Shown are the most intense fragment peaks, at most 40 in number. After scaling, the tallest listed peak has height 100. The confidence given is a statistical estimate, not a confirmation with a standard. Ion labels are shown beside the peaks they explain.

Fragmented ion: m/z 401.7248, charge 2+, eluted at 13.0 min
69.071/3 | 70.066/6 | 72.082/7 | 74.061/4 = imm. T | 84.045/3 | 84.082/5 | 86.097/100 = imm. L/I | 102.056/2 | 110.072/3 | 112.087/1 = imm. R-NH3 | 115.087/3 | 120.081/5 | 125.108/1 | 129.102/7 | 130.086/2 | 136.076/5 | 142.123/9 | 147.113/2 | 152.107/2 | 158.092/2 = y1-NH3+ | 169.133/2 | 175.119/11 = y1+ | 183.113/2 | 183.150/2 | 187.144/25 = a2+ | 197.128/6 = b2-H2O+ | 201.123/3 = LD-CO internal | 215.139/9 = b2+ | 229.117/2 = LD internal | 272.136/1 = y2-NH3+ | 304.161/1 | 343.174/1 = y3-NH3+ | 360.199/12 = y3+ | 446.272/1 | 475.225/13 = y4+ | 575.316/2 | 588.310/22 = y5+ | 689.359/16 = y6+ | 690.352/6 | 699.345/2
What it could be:
  ITLDANR, 99%
Modified residues: none
Elemental formula: C33H59N11O12
Monoisotopic mass: 801.4345 Da
Share of listed intensity explained: 73%
Protein's organism: Myxococcus xanthus

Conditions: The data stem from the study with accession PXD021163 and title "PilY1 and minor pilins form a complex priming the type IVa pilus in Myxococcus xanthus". This sample is of Myxococcus xanthus DK 1622 origin. Experimental condition: strain: DK1622 derivative. Digestion of the proteins employed trypsin. Mass spectrometer used: Q Exactive.